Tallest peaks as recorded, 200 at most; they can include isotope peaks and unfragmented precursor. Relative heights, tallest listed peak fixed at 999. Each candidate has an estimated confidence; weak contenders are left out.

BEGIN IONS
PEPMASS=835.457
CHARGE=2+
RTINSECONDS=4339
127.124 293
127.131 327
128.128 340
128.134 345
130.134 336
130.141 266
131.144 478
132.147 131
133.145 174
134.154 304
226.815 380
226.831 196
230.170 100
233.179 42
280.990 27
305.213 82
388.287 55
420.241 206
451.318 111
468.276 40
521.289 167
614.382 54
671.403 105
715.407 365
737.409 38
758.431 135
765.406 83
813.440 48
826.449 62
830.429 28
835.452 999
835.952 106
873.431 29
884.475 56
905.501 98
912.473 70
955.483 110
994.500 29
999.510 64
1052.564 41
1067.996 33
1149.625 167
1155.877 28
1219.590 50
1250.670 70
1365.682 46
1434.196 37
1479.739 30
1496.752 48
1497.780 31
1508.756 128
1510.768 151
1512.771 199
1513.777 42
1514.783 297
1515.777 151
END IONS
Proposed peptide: [TMTpro]-DTPFFSGYK[TMTpro]
Posterior probability: 99%
Modified residues: a TMTpro tag on the N-terminus and a TMTpro tag on K9 | Monoisotopic mass: 1668.9009 Da | Bond coverage: 8 of 8 | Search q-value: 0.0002 | Order not shown by the fragments: none
Peak annotations: parent++ at 835.452, reporter ion at 131.144, reporter ion at 128.134, reporter ion at 128.128, reporter ion at 130.134, reporter ion at 127.131, reporter ion at 134.154, reporter ion at 127.124, reporter ion at 130.141, b1 at 420.241, reporter ion at 133.145, y7 at 1149.625, b2 at 521.289, y4 at 758.431, reporter ion at 132.147, y1 at 451.318, parent++ isotope at 835.952, y3 at 671.403, y5 at 905.501, b4 at 765.406, intact tag at 305.213, b5 at 912.473, y8 at 1250.670, b6 at 999.510, parent-H2O++ at 826.449, a5 at 884.475, y2 at 614.382, b8 at 1219.590, y6 at 1052.564, a4 at 737.409

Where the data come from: The proteins underwent trypsin digestion. Spectra from Orbitrap Fusion Lumos.